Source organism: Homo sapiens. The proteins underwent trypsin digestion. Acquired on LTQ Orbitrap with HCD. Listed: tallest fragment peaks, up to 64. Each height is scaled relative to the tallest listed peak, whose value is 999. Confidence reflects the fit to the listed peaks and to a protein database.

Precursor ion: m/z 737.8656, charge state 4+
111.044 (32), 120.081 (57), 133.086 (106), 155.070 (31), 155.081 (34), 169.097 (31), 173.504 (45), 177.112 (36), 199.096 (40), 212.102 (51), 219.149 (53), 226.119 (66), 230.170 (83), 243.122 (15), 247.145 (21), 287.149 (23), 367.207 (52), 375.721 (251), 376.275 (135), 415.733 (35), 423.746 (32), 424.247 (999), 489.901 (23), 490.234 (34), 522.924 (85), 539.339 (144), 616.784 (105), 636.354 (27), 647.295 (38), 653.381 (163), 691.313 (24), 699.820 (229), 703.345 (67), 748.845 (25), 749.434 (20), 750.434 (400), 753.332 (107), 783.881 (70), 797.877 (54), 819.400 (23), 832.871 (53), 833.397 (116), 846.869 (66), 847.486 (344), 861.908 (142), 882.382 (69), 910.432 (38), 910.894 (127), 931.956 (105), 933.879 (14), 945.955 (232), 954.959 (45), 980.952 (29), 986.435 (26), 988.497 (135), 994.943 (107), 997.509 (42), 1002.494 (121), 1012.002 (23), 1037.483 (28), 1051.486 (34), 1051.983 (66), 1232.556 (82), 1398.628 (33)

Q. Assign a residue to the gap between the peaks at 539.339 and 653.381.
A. Gap 114.042: asparagine (N), residue mass 114.043.

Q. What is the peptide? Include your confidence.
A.
- (tmt)-GTAEDEERDPS(ph)PVAGPALPPNYK(tmt)	99%

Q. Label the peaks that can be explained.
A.
  155.081 int(GP)
  169.097 int(PA)
  212.102 int(PN)
  226.119 int(AGP)
  230.170 whole tag
  367.207 y(4)-17^2
  375.721 y(4)^2
  376.275 y(1)
  415.733 y(5)-17^2
  424.247 y(5)^2
  539.339 y(2)
  616.784 b(9)^2
  636.354 y(3)-17
  653.381 y(3)
  699.820 b(11)-98^2
  703.345 b(5)
  750.434 y(4)
  797.877 b(13)-98^2
  833.397 b(14)-98^2
  846.869 b(13)^2
  847.486 y(5)
  861.908 b(15)-98^2
  882.382 b(14)^2
  910.432 b(16)-98^2
  910.894 b(15)^2
  945.955 b(17)-98^2
  986.435 b(17)-17^2
  994.943 b(17)^2
  1002.494 b(18)-98^2
  1051.486 b(18)^2
  1051.983 b(18)^2 13C
  1232.556 b(9)
  1398.628 b(11)-98